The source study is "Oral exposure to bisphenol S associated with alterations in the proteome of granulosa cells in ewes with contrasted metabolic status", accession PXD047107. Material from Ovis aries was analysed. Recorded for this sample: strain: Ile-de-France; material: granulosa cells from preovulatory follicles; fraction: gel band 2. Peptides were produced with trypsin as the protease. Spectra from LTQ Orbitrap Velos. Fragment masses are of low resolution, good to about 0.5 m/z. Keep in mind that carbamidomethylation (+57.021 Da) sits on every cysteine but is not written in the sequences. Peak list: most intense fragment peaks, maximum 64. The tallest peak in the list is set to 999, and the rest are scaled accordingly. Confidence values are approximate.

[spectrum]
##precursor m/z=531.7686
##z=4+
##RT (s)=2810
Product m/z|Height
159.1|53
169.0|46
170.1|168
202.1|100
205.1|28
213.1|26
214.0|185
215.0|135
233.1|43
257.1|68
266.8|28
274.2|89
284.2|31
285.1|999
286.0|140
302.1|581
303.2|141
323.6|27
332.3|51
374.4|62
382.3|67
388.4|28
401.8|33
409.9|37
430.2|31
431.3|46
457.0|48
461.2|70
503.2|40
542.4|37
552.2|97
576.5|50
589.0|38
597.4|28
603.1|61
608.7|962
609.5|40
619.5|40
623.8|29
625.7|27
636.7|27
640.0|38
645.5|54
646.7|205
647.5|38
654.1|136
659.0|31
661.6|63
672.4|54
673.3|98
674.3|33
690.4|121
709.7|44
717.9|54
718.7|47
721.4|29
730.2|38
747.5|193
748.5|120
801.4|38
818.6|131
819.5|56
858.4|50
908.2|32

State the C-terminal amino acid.
It is lysine (K).

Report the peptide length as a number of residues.
19 amino acid residues.

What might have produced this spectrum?
1. WDPYKQGFGNIATNAEGKK	near certain, 99%

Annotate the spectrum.
274.2  a2
302.1  b2
332.3  y3
552.2  y11(2+)
597.4  b10(2+)
608.7  y17(3+)
625.7  y12(2+)
646.7  y6 or y18(3+)
654.1  y13(2+) or b11(2+)
672.4  b5-H2O
673.3  b5-NH3
674.3  b5-NH3 M+1
690.4  b5
747.5  y7
748.5  y7 M+1
818.6  y8 or b6

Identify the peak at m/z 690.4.
Peak at m/z 690.4, assigned b5: the first 5 residues (WDPYK), charge 1+.

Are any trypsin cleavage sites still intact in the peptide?
Missed cleavages: 2; C-terminal to K5 and K18.